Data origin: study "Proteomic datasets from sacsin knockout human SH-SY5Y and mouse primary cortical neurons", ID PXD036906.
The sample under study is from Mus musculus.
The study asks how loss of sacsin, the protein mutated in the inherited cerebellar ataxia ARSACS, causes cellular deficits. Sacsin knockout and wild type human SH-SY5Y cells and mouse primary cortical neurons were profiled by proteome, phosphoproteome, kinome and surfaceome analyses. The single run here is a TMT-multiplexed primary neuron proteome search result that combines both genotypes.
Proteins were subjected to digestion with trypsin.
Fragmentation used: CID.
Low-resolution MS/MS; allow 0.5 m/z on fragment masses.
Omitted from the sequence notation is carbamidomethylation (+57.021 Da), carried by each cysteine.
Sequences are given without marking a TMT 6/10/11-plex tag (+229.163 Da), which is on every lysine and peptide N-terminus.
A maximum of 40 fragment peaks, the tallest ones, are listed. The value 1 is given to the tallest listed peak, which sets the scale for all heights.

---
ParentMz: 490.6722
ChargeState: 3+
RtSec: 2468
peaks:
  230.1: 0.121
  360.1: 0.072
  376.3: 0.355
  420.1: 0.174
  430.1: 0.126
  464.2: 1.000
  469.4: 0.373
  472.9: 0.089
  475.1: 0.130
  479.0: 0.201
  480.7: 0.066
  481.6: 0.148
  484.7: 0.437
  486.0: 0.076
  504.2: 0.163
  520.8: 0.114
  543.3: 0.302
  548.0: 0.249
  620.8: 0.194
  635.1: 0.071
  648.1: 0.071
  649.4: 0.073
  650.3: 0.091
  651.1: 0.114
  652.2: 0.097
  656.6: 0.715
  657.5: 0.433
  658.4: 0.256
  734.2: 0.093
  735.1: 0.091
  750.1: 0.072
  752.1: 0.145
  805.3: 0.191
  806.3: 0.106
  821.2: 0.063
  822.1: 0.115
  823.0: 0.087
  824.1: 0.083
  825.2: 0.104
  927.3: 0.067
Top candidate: SLLPPKK, probability 0.80
Neutral mass: 1468.995 Da
Identified fragments: 464.2 = y4^2, 484.7 = prec-18^3, 376.3 = y1, 543.3 = b3, 548.0 = b6^2, 430.1 = b2, 520.8 = y5^2, 360.1 = b5-18^2, 927.3 = y4